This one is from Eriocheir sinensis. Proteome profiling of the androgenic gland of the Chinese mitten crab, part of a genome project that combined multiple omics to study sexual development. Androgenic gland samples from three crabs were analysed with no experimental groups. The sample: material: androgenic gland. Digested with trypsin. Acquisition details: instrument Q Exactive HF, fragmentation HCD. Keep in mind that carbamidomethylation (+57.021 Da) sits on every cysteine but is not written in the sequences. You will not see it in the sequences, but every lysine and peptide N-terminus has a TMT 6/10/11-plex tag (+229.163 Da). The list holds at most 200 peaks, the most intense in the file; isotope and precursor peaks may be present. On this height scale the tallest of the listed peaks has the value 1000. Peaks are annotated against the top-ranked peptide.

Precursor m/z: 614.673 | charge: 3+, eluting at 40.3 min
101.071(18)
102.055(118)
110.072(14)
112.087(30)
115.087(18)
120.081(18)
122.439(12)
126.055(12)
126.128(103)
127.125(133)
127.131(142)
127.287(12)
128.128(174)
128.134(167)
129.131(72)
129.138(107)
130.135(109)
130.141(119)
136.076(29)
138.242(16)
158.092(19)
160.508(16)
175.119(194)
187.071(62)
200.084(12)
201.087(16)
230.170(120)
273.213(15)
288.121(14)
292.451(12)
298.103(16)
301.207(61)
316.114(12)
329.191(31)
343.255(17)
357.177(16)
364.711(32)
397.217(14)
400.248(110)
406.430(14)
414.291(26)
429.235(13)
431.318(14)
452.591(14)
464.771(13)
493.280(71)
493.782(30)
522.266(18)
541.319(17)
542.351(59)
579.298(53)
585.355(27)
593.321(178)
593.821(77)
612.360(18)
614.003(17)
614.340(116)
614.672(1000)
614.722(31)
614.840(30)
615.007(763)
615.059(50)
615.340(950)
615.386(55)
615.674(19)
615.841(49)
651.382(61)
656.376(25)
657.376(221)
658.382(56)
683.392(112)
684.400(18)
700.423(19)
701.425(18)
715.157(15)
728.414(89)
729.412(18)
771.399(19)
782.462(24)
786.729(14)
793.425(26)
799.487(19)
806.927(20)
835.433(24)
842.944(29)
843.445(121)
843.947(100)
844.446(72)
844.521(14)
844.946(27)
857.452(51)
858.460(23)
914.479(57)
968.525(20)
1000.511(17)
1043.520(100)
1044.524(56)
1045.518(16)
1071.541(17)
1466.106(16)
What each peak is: 175.12 [y(1) +R] | 700.42 [y(6)] | 799.49 [y(7) +V] | 400.25 [y(7)^2+] | 464.77 [y(8)^2+ +E] | 493.28 [y(9)^2+ +G] | 593.32 [y(11)^2+ +AE] | 771.40 [y(14)^2+ +LQN[+0.9840]] | 301.21 [b(1) +A] | 414.29 [b(2) +L] | 542.35 [b(3) +Q] | 657.38 [b(4) +N[+0.9840]] | 728.41 [b(5) +A] | 857.45 [b(6) +E] | 914.48 [b(7) +G] | 1043.52 [b(8) +E] | 158.09 [y(1)-NH3] | 541.32 [y(4)-NH3] | 612.36 [y(5)-NH3] | 683.39 [y(6)-NH3] | 782.46 [y(7)-NH3] | 968.53 [y(9)-NH3] | 273.21 [a(1)] | 614.67 [precursor^3+] | 187.07 [int N[+0.9840]A] | 201.09 [int AE] | 298.10 [int N[+0.9840]AE-H2O] | 316.11 [int N[+0.9840]AE] | 357.18 [int LQN[+0.9840]] | 101.07 [imm(Q)] | 102.06 [imm(E)] | 112.09 [imm(R-NH3)] | 230.17 [intact tag] | 126.13 [reporter] | 127.13 [reporter] | 127.13 [reporter] | 128.13 [reporter] | 128.13 [reporter] | 129.13 [reporter] | 129.14 [reporter] | 130.14 [reporter] | 130.14 [reporter] | 493.78 [y(9)^2+ 13C] | 593.82 [y(11)^2+ 13C] | 615.01 [precursor^3+ 13C] | 615.34 [precursor^3+ 13C2] | 615.67 [precursor^3+ 13C3] | 658.38 [b(4) 13C] | 684.40 [y(6)-NH3 13C] | 729.41 [b(5) 13C] | 858.46 [b(6) 13C] | 1044.52 [b(8) 13C]
Interpretation: ALQN[+0.9840]AEGEVAALNRR (confident, 99%)
Modifications: deamidation on N4; Formula: C74[13C]4H133N24[15N]O26; Share of listed intensity explained: 81%; Bonds covered: 10 of 14; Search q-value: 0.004; Neutral mass: 1840.997 Da; Residues the ladder does not order: A10-R14